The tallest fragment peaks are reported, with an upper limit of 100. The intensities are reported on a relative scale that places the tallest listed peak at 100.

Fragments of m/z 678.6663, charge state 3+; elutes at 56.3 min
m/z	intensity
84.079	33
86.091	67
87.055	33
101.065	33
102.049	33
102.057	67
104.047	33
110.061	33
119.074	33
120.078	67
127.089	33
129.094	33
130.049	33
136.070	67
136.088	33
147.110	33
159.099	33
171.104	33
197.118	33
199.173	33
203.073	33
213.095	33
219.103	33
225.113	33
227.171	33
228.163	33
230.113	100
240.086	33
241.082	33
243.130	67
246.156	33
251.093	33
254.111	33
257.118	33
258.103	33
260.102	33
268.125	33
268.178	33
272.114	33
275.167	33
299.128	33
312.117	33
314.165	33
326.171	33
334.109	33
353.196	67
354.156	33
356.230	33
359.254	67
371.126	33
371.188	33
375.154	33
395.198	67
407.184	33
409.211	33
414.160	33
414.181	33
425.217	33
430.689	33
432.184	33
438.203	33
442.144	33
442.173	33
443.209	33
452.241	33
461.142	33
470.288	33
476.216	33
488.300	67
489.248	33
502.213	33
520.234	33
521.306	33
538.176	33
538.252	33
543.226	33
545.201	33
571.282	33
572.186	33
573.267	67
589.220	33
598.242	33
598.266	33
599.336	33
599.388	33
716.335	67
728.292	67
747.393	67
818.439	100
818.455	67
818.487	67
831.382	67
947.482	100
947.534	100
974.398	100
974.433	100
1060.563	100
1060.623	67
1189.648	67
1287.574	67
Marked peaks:
- 147.110: y1
- 488.300: y4
- 747.393: y6
- 818.439: y7
- 947.482: y8
- 1060.563: y9
- 230.113: b2
- 974.398: b9
- 1287.574: b12
- 470.288: y4-18
- 599.336: y5-17
- 414.160: b4-18
- 598.242: b6-18
- 84.079: imm K-17
ID: TQDSPSTQELEAMQELVK
Assignment confidence: highly likely
Modifications: none
Intensity explained: 20%
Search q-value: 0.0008
Neutral mass: 2032.977 Da

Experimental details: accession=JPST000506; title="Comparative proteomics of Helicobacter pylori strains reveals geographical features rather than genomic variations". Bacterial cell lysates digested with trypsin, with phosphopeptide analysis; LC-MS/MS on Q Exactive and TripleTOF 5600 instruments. Recorded for this sample: organism: Helicobacter pylori. The protein sample was treated with trypsin for digestion.